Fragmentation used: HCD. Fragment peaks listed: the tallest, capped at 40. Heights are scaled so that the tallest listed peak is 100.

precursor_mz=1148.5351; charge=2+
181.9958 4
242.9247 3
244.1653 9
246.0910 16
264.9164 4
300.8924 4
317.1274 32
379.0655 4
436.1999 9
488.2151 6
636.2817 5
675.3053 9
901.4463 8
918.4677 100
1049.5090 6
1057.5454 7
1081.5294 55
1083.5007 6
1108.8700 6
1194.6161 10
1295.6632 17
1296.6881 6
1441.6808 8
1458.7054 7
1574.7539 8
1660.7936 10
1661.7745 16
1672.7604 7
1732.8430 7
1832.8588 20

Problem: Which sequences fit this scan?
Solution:
1. MNAFTASDYTLYPFSTQNPK - 99%

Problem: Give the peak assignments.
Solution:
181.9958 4 ?
242.9247 3 ?
244.1653 9 y2
246.0910 16 b2
264.9164 4 ?
300.8924 4 ?
317.1274 32 b3
379.0655 4 ?
436.1999 9 ?
488.2151 6 ?
636.2817 5 b6
675.3053 9 internal PFSTQN
901.4463 8 y8-NH3
918.4677 100 y8
1049.5090 6 ?
1057.5454 7 ?
1081.5294 55 y9
1083.5007 6 ?
1108.8700 6 ?
1194.6161 10 y10
1295.6632 17 y11
1296.6881 6 ?
1441.6808 8 ?
1458.7054 7 ?
1574.7539 8 ?
1660.7936 10 y14
1661.7745 16 ?
1672.7604 7 ?
1732.8430 7 ?
1832.8588 20 y16

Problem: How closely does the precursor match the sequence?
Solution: Taking 1148.5332 as the calculated m/z, the error equals +1.7 ppm.

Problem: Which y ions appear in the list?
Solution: y2, y8, y9, y10, y11, y14 and y16.

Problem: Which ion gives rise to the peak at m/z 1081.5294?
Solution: m/z 1081.5294 is labelled y9, which refers to the last 9 residues (YPFSTQNPK), charge 1+.

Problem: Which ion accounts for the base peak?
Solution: The peak at m/z 918.4677 is assigned to y8, which represents the last 8 residues (PFSTQNPK), charge 1+.